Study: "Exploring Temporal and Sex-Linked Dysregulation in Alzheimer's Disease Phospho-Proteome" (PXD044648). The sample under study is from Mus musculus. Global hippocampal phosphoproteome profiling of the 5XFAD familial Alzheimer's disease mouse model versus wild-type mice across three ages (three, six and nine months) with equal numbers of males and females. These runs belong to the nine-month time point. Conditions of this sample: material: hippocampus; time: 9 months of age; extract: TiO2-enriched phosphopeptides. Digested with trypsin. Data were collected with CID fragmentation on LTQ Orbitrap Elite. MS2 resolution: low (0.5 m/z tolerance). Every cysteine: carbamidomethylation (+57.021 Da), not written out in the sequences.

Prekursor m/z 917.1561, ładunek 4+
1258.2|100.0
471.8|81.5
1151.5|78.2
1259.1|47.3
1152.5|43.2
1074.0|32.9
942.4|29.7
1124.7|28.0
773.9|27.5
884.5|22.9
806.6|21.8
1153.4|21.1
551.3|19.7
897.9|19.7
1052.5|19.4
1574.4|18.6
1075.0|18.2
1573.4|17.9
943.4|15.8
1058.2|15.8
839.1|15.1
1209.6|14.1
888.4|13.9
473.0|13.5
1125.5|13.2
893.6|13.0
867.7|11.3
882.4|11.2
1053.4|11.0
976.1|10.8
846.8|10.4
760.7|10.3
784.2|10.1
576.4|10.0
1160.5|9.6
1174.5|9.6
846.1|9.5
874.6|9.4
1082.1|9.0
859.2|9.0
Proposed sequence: GPSPLVTMTPAVPAVTPVDEES[Phospho]S[Phospho]DGEPDQEAVQR (0.40); GPSPLVTMTPAVPAVT[Phospho]PVDEESS[Phospho]DGEPDQEAVQR (0.25); GPSPLVTMTPAVPAVT[Phospho]PVDEES[Phospho]SDGEPDQEAVQR (0.25)
Taxon: Mus musculus | Measured neutral mass: 3664.595 Da
Fragment ions, assuming the first: 942.4 (y8), 471.8 (y8++), 1074.0 (y18++), 1124.7 (y19++), 1209.6 (y21++), 1258.2 (y22++), 551.3 (b6), 884.5 (b9), 1052.5 (b11), 1151.5 (b12), 576.4 (b12++), 1160.5 (y21-H3PO4++), 943.4 (y8 isotope), 1152.5 (b12 isotope)